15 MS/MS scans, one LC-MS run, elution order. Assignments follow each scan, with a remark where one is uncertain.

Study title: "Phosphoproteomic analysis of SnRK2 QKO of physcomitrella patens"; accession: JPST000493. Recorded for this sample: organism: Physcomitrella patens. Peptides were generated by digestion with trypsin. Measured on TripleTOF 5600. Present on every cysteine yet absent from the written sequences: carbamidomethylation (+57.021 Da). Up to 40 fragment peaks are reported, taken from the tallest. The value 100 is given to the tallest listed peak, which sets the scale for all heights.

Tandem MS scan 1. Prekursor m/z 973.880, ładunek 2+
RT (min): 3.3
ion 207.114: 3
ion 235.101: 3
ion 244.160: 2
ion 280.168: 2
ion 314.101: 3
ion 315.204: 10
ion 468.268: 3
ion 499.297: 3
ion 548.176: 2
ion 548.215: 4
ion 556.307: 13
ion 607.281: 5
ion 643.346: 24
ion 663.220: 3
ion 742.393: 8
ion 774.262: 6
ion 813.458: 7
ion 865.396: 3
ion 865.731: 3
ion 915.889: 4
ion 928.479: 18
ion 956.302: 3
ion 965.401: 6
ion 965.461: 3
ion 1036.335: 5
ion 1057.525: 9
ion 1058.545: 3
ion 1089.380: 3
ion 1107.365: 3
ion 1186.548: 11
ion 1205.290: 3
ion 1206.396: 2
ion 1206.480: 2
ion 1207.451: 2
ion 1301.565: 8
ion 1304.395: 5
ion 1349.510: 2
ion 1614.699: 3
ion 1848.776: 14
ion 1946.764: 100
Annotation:
y3 315.204
y5 499.297
y6 556.307
y7 643.346
y9 813.458
y10 928.479
y11 1057.525
y12 1186.548
y13 1301.565
b11 1304.395
y16-H2O 1614.699
b6-H3PO4 663.220
b9-H3PO4 1036.335
b10-H3PO4 1107.365
parent 1946.764
ID: S[Phospho]FSDEDEEDAVSGPSPAK
Probability: 0.50
Close rivals: SFS[Phospho]DEDEEDAVSGPSPAK, probability 0.45
Measured neutral mass: 1945.745 Da

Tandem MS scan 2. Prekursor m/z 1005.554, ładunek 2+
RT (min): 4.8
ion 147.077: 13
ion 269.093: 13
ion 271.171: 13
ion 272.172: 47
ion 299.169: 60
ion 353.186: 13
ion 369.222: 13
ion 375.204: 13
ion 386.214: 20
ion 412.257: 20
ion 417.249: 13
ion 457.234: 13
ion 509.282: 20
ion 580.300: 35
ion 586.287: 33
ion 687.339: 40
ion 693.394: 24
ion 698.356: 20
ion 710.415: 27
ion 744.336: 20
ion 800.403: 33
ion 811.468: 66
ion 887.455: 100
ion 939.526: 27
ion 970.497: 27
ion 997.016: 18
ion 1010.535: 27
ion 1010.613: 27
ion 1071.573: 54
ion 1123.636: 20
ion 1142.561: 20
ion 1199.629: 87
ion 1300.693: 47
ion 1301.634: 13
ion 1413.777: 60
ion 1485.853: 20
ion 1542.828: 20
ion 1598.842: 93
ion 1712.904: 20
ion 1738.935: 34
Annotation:
y2 272.172
y3 386.214
y5 586.287
y6 687.339
y8 887.455
y10 1071.573
y12 1199.629
y13 1300.693
y14 1413.777
y17 1598.842
b3 299.169
b4 412.257
b8 710.415
b9 811.468
b11 939.526
b13 1123.636
b19 1738.935
b7-NH3 580.300
b8-NH3 693.394
ID: NALLGGALTGAALSLTEANPR
Probability: 0.99
PTMs: none; Calculated monoisotopic mass: 2009.0906 Da; Measured neutral mass: 2009.093 Da

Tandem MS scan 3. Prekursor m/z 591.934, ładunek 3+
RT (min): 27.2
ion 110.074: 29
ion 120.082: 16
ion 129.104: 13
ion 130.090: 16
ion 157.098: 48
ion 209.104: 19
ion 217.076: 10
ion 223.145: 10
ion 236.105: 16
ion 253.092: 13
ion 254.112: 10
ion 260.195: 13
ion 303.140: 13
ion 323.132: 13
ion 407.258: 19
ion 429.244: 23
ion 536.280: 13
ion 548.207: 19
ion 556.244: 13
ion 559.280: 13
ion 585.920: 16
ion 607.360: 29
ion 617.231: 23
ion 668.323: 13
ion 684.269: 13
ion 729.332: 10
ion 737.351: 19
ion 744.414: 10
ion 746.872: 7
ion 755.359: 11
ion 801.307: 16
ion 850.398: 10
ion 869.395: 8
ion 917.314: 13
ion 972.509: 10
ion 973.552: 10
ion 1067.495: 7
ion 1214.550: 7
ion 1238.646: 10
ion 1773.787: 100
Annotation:
y2 260.195
y3 407.258
y6 744.414
y7++ 429.244
y8 972.509
y11++ 668.323
y13++ 755.359
b8 917.314
b12++ 684.269
y13-NH3++ 746.872
b3-H3PO4 254.112
parent-H3PO4+++ 559.280
parent-H2O+++ 585.920
Imm-F 120.082
ID: S[Phospho]PSSPEHDLHAEFLK
Probability: 0.95
PTMs: phosphorylation on S1; Calculated monoisotopic mass: 1772.7771 Da; Measured neutral mass: 1772.780 Da

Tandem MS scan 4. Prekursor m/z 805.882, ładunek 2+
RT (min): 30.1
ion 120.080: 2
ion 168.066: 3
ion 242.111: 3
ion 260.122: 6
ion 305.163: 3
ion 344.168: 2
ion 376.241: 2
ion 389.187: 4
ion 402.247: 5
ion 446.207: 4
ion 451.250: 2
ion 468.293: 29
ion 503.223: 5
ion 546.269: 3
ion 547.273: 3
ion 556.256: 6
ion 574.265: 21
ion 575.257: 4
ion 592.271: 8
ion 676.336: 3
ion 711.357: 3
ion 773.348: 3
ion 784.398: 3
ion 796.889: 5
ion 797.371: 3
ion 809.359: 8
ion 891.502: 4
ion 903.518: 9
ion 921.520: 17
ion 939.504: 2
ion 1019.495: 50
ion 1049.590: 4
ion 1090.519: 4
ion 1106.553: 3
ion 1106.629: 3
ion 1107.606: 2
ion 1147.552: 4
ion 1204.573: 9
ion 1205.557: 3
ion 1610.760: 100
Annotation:
y4 468.293
y7 809.359
y9 1019.495
y10 1090.519
y11 1147.552
y12 1204.573
y13++ 676.336
b3 260.122
b7 592.271
y9-H3PO4 921.520
y11-H3PO4 1049.590
b3-H2O 242.111
b4-H2O 389.187
b5-H2O 446.207
b6-H2O 503.223
b7-H2O 574.265
b9-H2O 784.398
parent-H2O++ 796.889
parent-NH3++ 797.371
parent 1610.760
Imm-F 120.080
ID: TGTFGGAPLSSS[Phospho]PPVR
Probability: 0.65
Close rivals: TGTFGGAPLS[Phospho]SSPPVR, probability 0.10; TGTFGGAPLSS[Phospho]SPPVR, probability 0.10
Measured neutral mass: 1609.749 Da

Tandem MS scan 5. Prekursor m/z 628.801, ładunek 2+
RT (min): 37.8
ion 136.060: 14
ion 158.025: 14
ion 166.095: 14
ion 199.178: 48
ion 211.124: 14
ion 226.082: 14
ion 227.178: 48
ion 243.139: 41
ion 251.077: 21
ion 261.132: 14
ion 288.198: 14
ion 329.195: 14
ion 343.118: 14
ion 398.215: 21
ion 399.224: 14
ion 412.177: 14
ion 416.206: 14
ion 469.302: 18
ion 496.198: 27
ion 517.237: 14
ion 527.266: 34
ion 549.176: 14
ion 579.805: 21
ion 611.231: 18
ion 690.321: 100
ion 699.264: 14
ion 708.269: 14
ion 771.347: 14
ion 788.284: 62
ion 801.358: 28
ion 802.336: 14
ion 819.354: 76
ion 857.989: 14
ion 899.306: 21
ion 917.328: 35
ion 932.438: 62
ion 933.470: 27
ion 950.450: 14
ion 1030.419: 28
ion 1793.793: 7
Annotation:
y3 329.195
y4 496.198
y6 788.284
y7 917.328
y8 1030.419
b2 227.178
b4 469.302
y4-H3PO4 398.215
y5-H3PO4 527.266
y6-H3PO4 690.321
y7-H3PO4 819.354
y8-H3PO4 932.438
a2 199.178
parent-H3PO4++ 579.805
ID: LLLEYES[Phospho]GPR
Probability: 0.99
PTMs: phosphorylation on S7; Calculated monoisotopic mass: 1255.5850 Da; Measured neutral mass: 1255.587 Da

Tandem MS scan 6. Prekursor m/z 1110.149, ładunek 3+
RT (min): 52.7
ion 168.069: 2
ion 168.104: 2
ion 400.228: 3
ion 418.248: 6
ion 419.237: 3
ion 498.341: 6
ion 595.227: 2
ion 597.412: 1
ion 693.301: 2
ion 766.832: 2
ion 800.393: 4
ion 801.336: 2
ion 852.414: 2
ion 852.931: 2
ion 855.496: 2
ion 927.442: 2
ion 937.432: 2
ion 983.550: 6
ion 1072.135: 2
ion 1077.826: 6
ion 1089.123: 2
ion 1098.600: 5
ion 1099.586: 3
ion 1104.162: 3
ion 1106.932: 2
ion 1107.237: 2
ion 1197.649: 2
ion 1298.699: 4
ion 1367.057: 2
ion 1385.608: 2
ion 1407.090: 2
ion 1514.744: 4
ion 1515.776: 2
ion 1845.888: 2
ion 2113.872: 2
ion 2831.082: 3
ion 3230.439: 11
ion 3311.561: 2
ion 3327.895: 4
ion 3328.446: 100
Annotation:
y4 498.341
y5 597.412
y7 855.496
y8 983.550
y9 1098.600
y10 1197.649
y11 1298.699
y13 1514.744
b7 800.393
b8 937.432
b12++ 693.301
b13++ 766.832
b24 2831.082
y7-H2O++ 419.237
y16-H3PO4 1845.888
b14-H3PO4++ 801.336
b19-H2O++ 1106.932
b24-H3PO4++ 1367.057
parent-H2O+++ 1104.162
parent 3328.446
ID: TLRDEGQHM[Oxidation]EGDFS[Phospho]DSETVDQEEVPLIR
Probability: 0.85
PTMs: oxidation on M9 and phosphorylation on S14; Calculated monoisotopic mass: 3327.4239 Da; Measured neutral mass: 3327.425 Da

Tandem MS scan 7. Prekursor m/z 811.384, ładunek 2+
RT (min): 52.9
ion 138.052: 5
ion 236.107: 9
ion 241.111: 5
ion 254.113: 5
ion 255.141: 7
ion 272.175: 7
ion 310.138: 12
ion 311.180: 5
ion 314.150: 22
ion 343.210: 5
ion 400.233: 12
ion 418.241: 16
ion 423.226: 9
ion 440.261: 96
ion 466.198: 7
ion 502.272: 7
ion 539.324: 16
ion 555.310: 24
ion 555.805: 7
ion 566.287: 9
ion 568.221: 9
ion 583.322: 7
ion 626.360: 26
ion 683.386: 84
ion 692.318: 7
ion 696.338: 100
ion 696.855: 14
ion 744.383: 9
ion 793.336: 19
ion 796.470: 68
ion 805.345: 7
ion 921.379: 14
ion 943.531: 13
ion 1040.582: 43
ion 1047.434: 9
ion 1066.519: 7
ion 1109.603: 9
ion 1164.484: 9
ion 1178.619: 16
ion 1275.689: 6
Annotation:
y2 272.175
y3 343.210
y4 440.261
y5 539.324
y6 626.360
y7 683.386
y8 796.470
y9 943.531
y10 1040.582
y13++ 696.338
y2-NH3 255.141
y11-H3PO4 1109.603
y11-H3PO4++ 555.310
b3-H2O 310.138
b8-H2O 921.379
b11-H2O 1164.484
ID: ETPSS[Phospho]PFLGSVPAPR
Probability: 0.98
PTMs: phosphorylation on S5; Calculated monoisotopic mass: 1620.7549 Da; Measured neutral mass: 1620.753 Da

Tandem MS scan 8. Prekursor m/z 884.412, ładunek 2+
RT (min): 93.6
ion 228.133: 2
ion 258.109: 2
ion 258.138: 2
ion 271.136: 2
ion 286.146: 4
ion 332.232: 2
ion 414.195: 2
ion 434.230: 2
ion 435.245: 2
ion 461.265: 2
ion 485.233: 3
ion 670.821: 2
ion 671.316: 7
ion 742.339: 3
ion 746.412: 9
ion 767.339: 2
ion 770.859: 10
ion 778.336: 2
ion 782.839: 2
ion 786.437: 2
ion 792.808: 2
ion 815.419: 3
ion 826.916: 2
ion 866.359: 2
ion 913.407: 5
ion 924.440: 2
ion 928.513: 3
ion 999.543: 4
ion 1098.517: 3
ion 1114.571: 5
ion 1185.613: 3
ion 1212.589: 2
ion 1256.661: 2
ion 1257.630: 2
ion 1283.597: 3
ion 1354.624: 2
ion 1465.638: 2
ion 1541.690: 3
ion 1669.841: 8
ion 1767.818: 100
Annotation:
y3 332.232
y4 461.265
y7 746.412
y8 913.407
y12 1283.597
y13 1354.624
b4 414.195
b5 485.233
b8 742.339
y8-H3PO4 815.419
y9-H3PO4 928.513
y10-H3PO4 999.543
y11-H3PO4 1114.571
y12-H3PO4 1185.613
y13-H3PO4 1256.661
y14-NH3 1465.638
b10-H3PO4 924.440
parent 1767.818
internal-AAD 258.109
ID: DAVQAADAIS[Phospho]PSTEGKK
Probability: 0.98
PTMs: phosphorylation on S10; Calculated monoisotopic mass: 1766.8088 Da; Measured neutral mass: 1766.809 Da

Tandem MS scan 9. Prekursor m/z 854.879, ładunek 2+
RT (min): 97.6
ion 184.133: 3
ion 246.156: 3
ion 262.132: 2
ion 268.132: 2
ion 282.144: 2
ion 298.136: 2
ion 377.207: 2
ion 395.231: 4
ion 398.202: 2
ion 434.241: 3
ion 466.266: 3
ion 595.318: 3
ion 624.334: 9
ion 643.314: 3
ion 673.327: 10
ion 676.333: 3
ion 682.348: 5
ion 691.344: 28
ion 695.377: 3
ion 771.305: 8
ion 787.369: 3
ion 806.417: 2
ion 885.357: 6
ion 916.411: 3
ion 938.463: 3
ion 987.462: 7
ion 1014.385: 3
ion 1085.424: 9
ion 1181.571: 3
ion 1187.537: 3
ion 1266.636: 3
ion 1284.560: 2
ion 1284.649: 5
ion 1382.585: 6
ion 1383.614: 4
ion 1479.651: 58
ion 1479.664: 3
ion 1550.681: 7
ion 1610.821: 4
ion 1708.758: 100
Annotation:
y2 246.156
y7 771.305
y8 885.357
y9 1014.385
y10 1085.424
y13 1382.585
y14 1479.651
y15 1550.681
b7 624.334
b8 695.377
b10 938.463
y7-H3PO4 673.327
y8-H3PO4 787.369
y9-H3PO4 916.411
y10-H3PO4 987.462
y14-H3PO4++ 691.344
b9-H2O 806.417
parent 1708.758
internal-PPS 282.144
internal-PPSI 395.231
internal-PPSIA 466.266
ID: SAAPPSIAENPSSSS[Phospho]AR
Probability: 0.30
Close rivals: SAAPPSIAENPSS[Phospho]SSAR, probability 0.25; SAAPPSIAENPSSS[Phospho]SAR, probability 0.20; SAAPPSIAENPS[Phospho]SSSAR, probability 0.20
Measured neutral mass: 1707.743 Da

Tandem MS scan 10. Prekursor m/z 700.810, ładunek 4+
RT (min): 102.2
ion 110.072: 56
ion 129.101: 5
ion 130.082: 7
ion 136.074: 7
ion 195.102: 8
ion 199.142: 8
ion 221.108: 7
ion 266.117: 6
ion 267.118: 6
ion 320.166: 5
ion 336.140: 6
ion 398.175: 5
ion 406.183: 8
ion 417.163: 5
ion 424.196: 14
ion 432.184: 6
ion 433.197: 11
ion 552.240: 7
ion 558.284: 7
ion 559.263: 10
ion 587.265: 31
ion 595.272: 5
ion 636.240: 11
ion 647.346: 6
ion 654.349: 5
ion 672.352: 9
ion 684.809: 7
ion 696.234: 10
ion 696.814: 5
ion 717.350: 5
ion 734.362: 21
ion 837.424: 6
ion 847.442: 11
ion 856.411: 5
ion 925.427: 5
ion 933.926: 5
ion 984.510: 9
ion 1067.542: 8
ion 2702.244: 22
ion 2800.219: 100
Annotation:
y4 433.197
y6 647.346
y7 734.362
y8 847.442
y9 984.510
b5 424.196
b6 587.265
y1-H2O 129.101
y7-NH3 717.350
y10-CH4SO 1067.542
b5-H2O 406.183
a6 559.263
parent-CH4SO++++ 684.809
parent 2800.219
Imm-H 110.072
Imm-Y 136.074
ID: HGGTAYIHQDGS[Phospho]EHVM[Oxidation]HLSTINGDK
Probability: 0.85
PTMs: phosphorylation on S12 and oxidation on M16; Calculated monoisotopic mass: 2799.2072 Da; Measured neutral mass: 2799.211 Da

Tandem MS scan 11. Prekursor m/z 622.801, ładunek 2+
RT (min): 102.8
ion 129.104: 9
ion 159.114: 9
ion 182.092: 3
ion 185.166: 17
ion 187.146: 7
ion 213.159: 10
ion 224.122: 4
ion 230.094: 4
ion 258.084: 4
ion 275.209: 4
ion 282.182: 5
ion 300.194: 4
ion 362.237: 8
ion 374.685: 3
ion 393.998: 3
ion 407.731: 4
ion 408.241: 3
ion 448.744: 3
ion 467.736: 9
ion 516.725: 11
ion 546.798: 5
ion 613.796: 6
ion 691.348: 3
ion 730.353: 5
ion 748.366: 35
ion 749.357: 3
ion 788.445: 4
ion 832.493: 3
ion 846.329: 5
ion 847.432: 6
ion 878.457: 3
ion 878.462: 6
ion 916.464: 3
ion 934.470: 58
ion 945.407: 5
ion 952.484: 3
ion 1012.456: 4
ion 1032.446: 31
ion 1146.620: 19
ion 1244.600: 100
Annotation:
y2 275.209
y3 362.237
y7 846.329
y8 945.407
y9 1032.446
y9++ 516.725
b2 213.159
b3 300.194
y6-H3PO4 691.348
y7-H3PO4 748.366
y7-H3PO4++ 374.685
y8-H3PO4 847.432
y9-H3PO4 934.470
y9-H3PO4++ 467.736
b3-H2O 282.182
a2 185.166
parent-H2O++ 613.796
parent 1244.600
ID: LVSVGS[Phospho]MESKK
Probability: 0.90
Close rivals: LVSVGSMES[Phospho]KK, probability 0.05
PTMs: phosphorylation on S6; Calculated monoisotopic mass: 1243.5883 Da; Measured neutral mass: 1243.587 Da

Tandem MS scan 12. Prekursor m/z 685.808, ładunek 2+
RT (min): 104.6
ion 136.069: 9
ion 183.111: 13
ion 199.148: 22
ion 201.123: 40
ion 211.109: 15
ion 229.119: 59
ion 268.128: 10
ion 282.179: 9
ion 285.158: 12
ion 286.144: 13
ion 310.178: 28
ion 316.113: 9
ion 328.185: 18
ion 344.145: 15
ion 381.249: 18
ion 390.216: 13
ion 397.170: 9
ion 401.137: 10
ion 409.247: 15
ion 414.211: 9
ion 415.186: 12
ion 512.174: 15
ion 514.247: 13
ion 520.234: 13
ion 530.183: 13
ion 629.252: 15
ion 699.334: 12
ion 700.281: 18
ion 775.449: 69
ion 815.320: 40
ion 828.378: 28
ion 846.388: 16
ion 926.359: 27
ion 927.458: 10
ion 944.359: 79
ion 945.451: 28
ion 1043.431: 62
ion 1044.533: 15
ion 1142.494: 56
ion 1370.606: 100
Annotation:
y3 401.137
y4 530.183
y5 629.252
y6 700.281
y7 815.320
y8 944.359
y9 1043.431
y10 1142.494
b2 229.119
b3 328.185
y4-H2O 512.174
y8-H3PO4 846.388
y8-H2O 926.359
y9-H3PO4 945.451
y10-H3PO4 1044.533
b2-H2O 211.109
b3-H2O 310.178
b4-H2O 409.247
a2 201.123
parent 1370.606
internal-EDA 316.113
internal-VED 344.145
ID: EVVVEDAVESS[Phospho]K
Probability: 0.85
Close rivals: EVVVEDAVES[Phospho]SK, probability 0.15
PTMs: phosphorylation on S11; Calculated monoisotopic mass: 1369.6014 Da; Measured neutral mass: 1369.601 Da

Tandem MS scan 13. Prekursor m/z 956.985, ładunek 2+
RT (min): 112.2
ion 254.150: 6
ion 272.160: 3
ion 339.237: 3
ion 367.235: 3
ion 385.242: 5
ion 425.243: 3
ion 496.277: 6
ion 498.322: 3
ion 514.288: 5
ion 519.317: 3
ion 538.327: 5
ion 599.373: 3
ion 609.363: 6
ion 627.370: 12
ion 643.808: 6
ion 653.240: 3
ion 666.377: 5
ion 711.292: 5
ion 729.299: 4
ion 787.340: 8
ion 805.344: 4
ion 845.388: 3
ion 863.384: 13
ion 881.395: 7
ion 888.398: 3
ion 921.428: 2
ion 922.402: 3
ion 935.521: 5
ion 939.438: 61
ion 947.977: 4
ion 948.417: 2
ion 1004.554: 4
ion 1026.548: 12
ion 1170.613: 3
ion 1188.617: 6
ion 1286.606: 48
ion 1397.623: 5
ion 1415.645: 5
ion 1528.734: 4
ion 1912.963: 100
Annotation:
y5 519.317
y6 666.377
y9 935.521
y12 1286.606
y12++ 643.808
y13 1415.645
y14 1528.734
b3 272.160
b4 385.242
b5 498.322
b6 627.370
y10-H3PO4 1004.554
y12-H3PO4 1188.617
y13-H2O 1397.623
b3-H2O 254.150
b4-H2O 367.235
b6-H2O 609.363
a6 599.373
parent-H2O++ 947.977
parent 1912.963
ID: LASILEPSS[Phospho]PTAFSALTK
Probability: 0.80
Close rivals: LASILEPS[Phospho]SPTAFSALTK, probability 0.10
Measured neutral mass: 1911.955 Da

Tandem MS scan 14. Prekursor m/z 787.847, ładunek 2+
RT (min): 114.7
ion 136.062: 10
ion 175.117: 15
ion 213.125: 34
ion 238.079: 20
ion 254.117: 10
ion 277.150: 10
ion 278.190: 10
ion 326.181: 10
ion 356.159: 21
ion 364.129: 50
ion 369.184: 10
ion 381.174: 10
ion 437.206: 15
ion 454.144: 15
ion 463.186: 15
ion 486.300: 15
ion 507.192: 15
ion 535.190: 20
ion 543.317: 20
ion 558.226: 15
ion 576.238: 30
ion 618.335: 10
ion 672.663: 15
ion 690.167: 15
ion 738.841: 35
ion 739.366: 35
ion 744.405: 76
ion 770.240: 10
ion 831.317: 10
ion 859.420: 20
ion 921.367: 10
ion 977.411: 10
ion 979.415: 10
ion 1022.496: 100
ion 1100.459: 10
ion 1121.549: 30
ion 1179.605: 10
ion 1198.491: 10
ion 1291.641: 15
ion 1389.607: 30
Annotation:
y1 175.117
y4 486.300
y5 543.317
y7 744.405
y8 859.420
y9 1022.496
y10 1121.549
y12 1389.607
y12-H3PO4 1291.641
b4-H3PO4 356.159
b5-H2O 535.190
parent-H3PO4++ 738.841
ID: GQS[Phospho]TVYDNSGPTIR
Probability: 0.85
Close rivals: GQST[Phospho]VYDNSGPTIR, probability 0.15
PTMs: phosphorylation on S3; Calculated monoisotopic mass: 1573.6774 Da; Measured neutral mass: 1573.679 Da

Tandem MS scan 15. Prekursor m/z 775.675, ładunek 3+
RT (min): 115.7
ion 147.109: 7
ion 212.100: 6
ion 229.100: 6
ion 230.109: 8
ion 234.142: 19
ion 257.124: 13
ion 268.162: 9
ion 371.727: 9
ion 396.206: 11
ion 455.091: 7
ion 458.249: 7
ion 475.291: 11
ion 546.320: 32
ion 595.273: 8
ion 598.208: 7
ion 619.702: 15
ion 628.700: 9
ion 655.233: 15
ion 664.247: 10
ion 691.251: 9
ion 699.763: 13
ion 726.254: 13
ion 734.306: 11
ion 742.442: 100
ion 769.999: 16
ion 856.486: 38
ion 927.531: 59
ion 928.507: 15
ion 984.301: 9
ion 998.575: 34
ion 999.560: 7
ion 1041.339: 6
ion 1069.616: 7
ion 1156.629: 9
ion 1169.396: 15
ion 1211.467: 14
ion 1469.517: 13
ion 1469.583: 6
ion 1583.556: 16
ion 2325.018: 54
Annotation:
y2 234.142
y4 475.291
y5 546.320
y7 742.442
y7++ 371.727
y8 856.486
y9 927.531
y10 998.575
y11 1069.616
y12 1156.629
b8 984.301
b9 1041.339
b10 1169.396
b13++ 699.763
b14 1469.517
b15 1583.556
b11-H2O++ 619.702
b12-H2O++ 655.233
b14-H2O++ 726.254
parent-NH3+++ 769.999
parent 2325.018
internal-AAN 257.124
ID: DDNNS[Phospho]SRDGQSAAANPVAQISK
Probability: 0.55
Close rivals: DDNNSS[Phospho]RDGQSAAANPVAQISK, probability 0.45
Measured neutral mass: 2324.003 Da